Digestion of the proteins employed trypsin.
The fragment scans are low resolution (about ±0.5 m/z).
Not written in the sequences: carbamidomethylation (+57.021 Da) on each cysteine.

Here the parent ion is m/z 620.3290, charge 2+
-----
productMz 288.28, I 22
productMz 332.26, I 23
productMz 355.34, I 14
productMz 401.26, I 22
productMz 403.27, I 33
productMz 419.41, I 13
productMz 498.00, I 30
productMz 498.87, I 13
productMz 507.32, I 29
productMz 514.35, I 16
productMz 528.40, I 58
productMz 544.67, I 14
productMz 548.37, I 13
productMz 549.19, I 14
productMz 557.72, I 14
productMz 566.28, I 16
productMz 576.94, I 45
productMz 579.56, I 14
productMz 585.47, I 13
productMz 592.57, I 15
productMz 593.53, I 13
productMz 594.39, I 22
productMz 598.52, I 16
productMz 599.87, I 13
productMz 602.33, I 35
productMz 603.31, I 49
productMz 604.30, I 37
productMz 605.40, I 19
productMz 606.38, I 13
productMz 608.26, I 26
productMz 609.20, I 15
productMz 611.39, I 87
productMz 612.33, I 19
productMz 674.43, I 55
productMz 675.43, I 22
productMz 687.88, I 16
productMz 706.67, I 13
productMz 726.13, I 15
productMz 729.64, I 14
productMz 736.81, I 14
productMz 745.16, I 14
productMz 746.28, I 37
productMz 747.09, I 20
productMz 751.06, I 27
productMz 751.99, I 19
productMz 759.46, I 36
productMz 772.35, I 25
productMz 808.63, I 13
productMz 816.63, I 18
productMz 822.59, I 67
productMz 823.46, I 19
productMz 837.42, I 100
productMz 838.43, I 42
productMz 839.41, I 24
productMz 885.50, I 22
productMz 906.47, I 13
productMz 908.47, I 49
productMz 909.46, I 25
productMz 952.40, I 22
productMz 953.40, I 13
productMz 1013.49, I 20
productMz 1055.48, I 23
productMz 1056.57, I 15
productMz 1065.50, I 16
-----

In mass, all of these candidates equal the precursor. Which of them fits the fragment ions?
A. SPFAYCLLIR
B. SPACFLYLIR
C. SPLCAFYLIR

Candidate A. Tally of matched b and y ions: 17 for A, 8 for B and 8 for C.

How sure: secure
Annotation: 288.28: y2, 332.26: b3, 401.26: y3, 403.27: b4, 419.41: y6(2+), 514.35: y4, 528.40: y8(2+), 566.28: b5, 576.94: y9(2+), 611.39: precursor-H2O(2+), 674.43: y5, 675.43: y5+i, 837.42: y6, 838.43: y6+i, 908.47: y7, 909.46: y7+i, 952.40: b8, 953.40: b8+i, 1055.48: y8, 1056.57: y8+i, 1065.50: b9